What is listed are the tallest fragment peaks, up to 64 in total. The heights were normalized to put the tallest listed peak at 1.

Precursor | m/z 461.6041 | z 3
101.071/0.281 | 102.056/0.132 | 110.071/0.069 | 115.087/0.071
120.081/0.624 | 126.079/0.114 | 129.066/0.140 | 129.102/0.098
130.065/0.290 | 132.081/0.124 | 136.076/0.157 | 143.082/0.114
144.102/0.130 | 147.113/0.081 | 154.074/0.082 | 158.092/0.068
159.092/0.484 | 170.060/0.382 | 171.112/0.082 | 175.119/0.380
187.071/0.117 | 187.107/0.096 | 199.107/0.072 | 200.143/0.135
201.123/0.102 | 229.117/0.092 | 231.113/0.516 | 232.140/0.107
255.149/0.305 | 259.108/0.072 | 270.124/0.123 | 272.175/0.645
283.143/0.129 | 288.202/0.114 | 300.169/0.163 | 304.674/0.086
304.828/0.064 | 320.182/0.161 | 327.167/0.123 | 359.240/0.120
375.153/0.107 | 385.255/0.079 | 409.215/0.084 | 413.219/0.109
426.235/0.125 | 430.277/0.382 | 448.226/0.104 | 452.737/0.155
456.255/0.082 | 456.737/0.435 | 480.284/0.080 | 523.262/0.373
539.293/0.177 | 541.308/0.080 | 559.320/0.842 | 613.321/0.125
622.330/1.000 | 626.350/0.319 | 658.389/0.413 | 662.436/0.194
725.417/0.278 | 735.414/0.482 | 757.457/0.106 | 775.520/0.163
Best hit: K[Carboxymethyl]LPTQVVEAALR
Confidence: 70%
Not ruled out: -
Interpreted peaks:
101.071/0.281 (Imm-Q) | 102.056/0.132 (Imm-E) | 110.071/0.069 (none) | 115.087/0.071 (none)
120.081/0.624 (none) | 126.079/0.114 (none) | 129.066/0.140 (none) | 129.102/0.098 (none)
130.065/0.290 (none) | 132.081/0.124 (none) | 136.076/0.157 (none) | 143.082/0.114 (none)
144.102/0.130 (none) | 147.113/0.081 (none) | 154.074/0.082 (none) | 158.092/0.068 (y1-NH3)
159.092/0.484 (none) | 170.060/0.382 (none) | 171.112/0.082 (none) | 175.119/0.380 (y1)
187.071/0.117 (none) | 187.107/0.096 (none) | 199.107/0.072 (none) | 200.143/0.135 (none)
201.123/0.102 (none) | 229.117/0.092 (none) | 231.113/0.516 (none) | 232.140/0.107 (none)
255.149/0.305 (none) | 259.108/0.072 (none) | 270.124/0.123 (none) | 272.175/0.645 (none)
283.143/0.129 (none) | 288.202/0.114 (y2) | 300.169/0.163 (none) | 304.674/0.086 (b5-H2O^2)
304.828/0.064 (none) | 320.182/0.161 (none) | 327.167/0.123 (int. PTQ) | 359.240/0.120 (y3)
375.153/0.107 (none) | 385.255/0.079 (none) | 409.215/0.084 (none) | 413.219/0.109 (none)
426.235/0.125 (int. PTQV) | 430.277/0.382 (y4) | 448.226/0.104 (none) | 452.737/0.155 (none)
456.255/0.082 (none) | 456.737/0.435 (none) | 480.284/0.080 (b4-H2O) | 523.262/0.373 (none)
539.293/0.177 (none) | 541.308/0.080 (y5-H2O) | 559.320/0.842 (y5) | 613.321/0.125 (none)
622.330/1.000 (none) | 626.350/0.319 (b5) | 658.389/0.413 (y6) | 662.436/0.194 (none)
725.417/0.278 (b6) | 735.414/0.482 (none) | 757.457/0.106 (y7) | 775.520/0.163 (none)

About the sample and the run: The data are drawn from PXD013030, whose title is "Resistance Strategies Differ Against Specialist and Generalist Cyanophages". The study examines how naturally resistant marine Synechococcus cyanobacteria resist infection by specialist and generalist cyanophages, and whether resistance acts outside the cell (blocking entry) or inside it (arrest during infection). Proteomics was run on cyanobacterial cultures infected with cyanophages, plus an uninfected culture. Experimental condition: organism: Synechococcus; treatment: cyanophage infection. The protein sample was treated with trypsin for digestion. Note that the data were acquired on Q Exactive with HCD fragmentation.